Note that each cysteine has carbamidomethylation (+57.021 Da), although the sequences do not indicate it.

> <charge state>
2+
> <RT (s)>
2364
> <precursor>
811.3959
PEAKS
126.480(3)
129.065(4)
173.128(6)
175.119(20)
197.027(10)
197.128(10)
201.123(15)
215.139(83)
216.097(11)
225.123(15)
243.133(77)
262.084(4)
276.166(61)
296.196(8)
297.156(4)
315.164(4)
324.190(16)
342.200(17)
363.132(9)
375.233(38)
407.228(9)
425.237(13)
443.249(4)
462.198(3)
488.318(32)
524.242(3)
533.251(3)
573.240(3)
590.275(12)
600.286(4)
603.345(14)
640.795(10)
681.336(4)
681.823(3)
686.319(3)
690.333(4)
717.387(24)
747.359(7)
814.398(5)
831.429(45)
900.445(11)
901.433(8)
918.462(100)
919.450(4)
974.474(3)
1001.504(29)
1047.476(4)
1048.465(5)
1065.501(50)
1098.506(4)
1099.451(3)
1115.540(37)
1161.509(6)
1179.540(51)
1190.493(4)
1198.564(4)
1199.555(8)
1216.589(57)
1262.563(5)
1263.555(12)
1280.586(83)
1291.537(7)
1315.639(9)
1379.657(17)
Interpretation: EIVTNM[+15.9949]SNNDLVTR
Reliability: near certain
Competing matches: nothing close
PTMs: oxidation on M6
Calculated monoisotopic mass: 1620.7777 Da
Cleavages seen: 12 of 13
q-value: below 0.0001
Protein: Pyrroloquinoline quinone-dependent pyranose dehydrogenase beta-propeller domain-containing protein (SMACR_09305, A0A8S8ZWW0)
Protein positions: 138-151
Taxon: Sordaria macrospora
Fragment ions: 173.128 VT-CO internal; 175.119 y1; 201.123 VT internal; 215.139 a2; 216.097 TN internal; 225.123 b2-H2O; 243.133 b2; 262.084 NM[+15.9949] internal; 276.166 y2; 297.156 VTN-H2O internal; 315.164 VTN internal; 324.190 b3-H2O; 342.200 b3; 363.132 TNM[+15.9949] internal; 375.233 y3; 425.237 b4-H2O; 443.249 b4; 462.198 VTNM[+15.9949] internal; 488.318 y4; 524.242 y9-H2O²⁺; 533.251 y9²⁺; 590.275 y10²⁺; 603.345 y5; 640.795 y11²⁺; 681.823 y12-NH3²⁺; 686.319 b6-H2O; 690.333 y12²⁺; 717.387 y6; 814.398 y7-NH3; 831.429 y7; 900.445 y8-H2O; 901.433 y8-NH3; 918.462 y8; 1001.504 y9-CH4SO; 1048.465 y9-NH3; 1065.501 y9; 1115.540 y10-CH4SO; 1179.540 y10; 1216.589 y11-CH4SO; 1263.555 y11-NH3; 1280.586 y11; 1379.657 y12

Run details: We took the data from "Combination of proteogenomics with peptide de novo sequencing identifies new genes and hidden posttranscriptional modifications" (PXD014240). Source species: Sordaria macrospora. Proteins were cut into peptides with trypsin.